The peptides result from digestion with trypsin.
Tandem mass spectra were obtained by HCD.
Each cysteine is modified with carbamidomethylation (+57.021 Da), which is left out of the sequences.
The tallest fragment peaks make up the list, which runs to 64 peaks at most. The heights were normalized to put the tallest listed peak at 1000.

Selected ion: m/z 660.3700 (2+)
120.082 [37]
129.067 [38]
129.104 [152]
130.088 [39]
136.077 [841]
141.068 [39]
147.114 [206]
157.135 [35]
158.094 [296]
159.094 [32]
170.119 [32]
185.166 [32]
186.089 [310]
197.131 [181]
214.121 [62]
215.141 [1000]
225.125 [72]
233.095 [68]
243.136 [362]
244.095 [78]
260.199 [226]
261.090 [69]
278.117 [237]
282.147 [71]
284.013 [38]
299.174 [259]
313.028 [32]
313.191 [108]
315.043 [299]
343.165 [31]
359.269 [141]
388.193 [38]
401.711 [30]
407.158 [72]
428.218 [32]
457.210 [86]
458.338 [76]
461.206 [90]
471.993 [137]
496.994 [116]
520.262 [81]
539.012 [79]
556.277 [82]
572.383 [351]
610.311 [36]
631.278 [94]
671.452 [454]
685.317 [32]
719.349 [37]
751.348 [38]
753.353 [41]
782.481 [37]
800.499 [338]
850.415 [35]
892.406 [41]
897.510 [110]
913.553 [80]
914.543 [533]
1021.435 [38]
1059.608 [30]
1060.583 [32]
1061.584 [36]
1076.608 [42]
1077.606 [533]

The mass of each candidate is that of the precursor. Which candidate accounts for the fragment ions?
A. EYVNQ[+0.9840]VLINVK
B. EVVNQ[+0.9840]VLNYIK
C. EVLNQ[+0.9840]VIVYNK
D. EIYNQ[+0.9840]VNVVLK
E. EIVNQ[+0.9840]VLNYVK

Candidate D, EIYNQ[+0.9840]VNVVLK.

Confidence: almost certain
Peak assignments:
a2	215.141
immonium Y	136.077
y8	914.543
y9	1077.606
y6	671.452
b2	243.136
y5	572.383
y7	800.499
int YN	278.117
y2	260.199
y1	147.114
y1-H2O	129.104
y3	359.269
y8-NH3	897.510
int VNV	313.191
b5-H2O	631.278
int NQ[+0.9840]VN	457.210
int NQ[+0.9840]	244.095
y4	458.338
int YNQ[+0.9840]	407.158
b2-H2O	225.125
int VN	214.121
y1-NH3	130.088
b3-H2O	388.193
y9-NH3 isotope	1061.584
y9-NH3	1060.583
int NQ[+0.9840]V	343.165